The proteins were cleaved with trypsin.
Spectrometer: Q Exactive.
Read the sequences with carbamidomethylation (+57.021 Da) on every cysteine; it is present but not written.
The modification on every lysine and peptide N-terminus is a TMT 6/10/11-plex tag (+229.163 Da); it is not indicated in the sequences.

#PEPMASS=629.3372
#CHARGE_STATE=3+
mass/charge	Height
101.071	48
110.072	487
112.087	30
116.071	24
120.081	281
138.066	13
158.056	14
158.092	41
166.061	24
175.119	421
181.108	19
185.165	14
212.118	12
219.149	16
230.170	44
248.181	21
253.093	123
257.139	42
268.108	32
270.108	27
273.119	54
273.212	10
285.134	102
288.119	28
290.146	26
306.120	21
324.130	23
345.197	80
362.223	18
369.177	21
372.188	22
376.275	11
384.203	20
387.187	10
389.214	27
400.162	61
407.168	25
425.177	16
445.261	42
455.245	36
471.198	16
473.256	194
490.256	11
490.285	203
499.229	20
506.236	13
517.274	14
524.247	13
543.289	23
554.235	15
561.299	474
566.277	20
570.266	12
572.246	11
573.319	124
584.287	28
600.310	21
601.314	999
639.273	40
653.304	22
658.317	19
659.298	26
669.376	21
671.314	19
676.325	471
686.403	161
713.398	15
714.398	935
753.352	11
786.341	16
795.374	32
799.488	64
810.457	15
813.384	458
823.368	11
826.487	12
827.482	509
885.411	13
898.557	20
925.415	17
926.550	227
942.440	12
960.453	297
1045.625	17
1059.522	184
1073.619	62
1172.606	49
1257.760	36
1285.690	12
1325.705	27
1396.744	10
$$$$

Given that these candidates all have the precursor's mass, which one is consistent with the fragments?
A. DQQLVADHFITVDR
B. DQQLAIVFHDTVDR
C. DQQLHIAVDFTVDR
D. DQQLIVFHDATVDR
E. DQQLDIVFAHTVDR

Answer: D
Matched b and y ions: 11 for A, 11 for B, 11 for C, 20 for D and 11 for E.

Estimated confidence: high
Ion assignments: 175.119 -> y1; 290.146 -> y2; 389.214 -> y3; 490.256 -> y4; 561.299 -> y5; 676.325 -> y6; 813.384 -> y7; 960.453 -> y8; 1059.522 -> y9; 1172.606 -> y10; 1285.690 -> y11; 345.197 -> b1; 473.256 -> b2; 601.314 -> b3; 714.398 -> b4; 827.482 -> b5; 926.550 -> b6; 1073.619 -> b7; 1325.705 -> b9; 1396.744 -> b10; 158.092 -> y1-NH3; 273.119 -> y2-NH3; 372.188 -> y3-NH3; 543.289 -> y5-H2O; 658.317 -> y6-H2O; 659.298 -> y6-NH3; 795.374 -> y7-H2O; 942.440 -> y8-H2O; 455.245 -> b2-H2O; 584.287 -> b3-NH3; 810.457 -> b5-NH3; 445.261 -> a2; 573.319 -> a3; 686.403 -> a4; 799.488 -> a5; 898.557 -> a6; 1045.625 -> a7; 253.093 -> int(HD); 257.139 -> int(FH-CO); 270.108 -> int(DAT-H2O); 285.134 -> int(FH); 288.119 -> int(DAT); 324.130 -> int(HDA); 384.203 -> int(VFH); 387.187 -> int(DATV); 400.162 -> int(FHD); 425.177 -> int(HDAT); 471.198 -> int(FHDA); 499.229 -> int(VFHD); 101.071 -> imm(Q); 110.072 -> imm(H); 112.087 -> imm(R-NH3); 120.081 -> imm(F); 230.170 -> tag ion